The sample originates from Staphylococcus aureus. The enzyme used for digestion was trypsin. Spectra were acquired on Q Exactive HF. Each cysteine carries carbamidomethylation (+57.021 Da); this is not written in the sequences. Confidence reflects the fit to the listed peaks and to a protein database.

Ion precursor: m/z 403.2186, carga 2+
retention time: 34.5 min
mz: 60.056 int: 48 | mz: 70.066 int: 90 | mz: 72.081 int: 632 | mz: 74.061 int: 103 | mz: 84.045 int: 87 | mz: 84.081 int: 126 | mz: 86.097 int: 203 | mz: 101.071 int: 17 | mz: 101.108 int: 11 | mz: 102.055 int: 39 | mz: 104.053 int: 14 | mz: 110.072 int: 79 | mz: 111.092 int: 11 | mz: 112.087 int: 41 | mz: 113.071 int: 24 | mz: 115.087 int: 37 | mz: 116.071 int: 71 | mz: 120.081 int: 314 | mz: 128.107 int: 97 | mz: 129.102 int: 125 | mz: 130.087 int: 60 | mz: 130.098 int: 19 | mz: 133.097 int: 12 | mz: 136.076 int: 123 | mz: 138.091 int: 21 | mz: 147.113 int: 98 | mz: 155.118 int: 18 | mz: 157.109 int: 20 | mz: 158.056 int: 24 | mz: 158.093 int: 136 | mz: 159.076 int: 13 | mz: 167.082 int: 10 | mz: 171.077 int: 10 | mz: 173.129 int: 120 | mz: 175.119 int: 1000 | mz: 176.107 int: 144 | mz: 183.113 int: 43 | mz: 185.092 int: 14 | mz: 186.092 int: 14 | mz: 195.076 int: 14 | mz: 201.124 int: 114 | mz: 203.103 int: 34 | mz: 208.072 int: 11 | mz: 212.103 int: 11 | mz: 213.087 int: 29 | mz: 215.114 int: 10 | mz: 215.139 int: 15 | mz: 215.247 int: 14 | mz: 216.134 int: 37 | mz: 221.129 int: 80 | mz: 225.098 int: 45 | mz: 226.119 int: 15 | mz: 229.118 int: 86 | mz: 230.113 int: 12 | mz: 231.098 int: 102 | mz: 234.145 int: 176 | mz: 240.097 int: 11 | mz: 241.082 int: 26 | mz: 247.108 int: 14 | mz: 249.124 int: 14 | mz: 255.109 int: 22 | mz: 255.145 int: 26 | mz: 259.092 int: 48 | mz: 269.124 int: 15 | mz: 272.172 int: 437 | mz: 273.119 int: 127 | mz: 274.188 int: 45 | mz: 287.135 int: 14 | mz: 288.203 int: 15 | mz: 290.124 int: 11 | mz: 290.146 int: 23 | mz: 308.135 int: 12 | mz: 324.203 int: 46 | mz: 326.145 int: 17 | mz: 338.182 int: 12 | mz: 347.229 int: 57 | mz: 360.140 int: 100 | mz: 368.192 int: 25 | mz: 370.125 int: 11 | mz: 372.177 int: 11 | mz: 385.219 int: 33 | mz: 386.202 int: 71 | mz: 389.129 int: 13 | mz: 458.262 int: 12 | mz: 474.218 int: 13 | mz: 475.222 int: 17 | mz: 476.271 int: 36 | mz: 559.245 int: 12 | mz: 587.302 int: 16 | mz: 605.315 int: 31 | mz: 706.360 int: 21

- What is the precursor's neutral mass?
  The value is 804.423 Da, the product of (m/z − 1.00728) and 2.

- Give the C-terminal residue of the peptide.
  Residue: lysine (K).

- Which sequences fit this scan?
  VTEEISK, 99%

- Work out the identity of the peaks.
  72.08 [immonium V], 74.06 [immonium T], 84.05 [immonium E-H2O], 84.08 [immonium K-NH3], 86.10 [immonium L/I], 101.11 [immonium K], 102.06 [immonium E], 129.10 [y1-H2O], 130.09 [y1-NH3], 147.11 [y1], 173.13 [a2], 183.11 [b2-H2O], 201.12 [b2], 216.13 [y2-H2O], 234.15 [y2], 347.23 [y3], 360.14 [internal-TEE], 372.18 [internal-EEI], 458.26 [y4-H2O], 476.27 [y4], 587.30 [y5-H2O], 605.32 [y5], 706.36 [y6]

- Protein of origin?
  Multifunctional fusion protein (secD, A0A8G2HXI3), residues 161 to 167 (other genes whose proteins hold it: 4).

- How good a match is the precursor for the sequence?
  Compared with the calculated m/z (403.2187), the error amounts to -0.3 ppm.

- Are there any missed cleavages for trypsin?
  There are none.

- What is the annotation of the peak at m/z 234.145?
  m/z 234.145 is identified as y2, representing the last 2 residues (SK), charge 1+.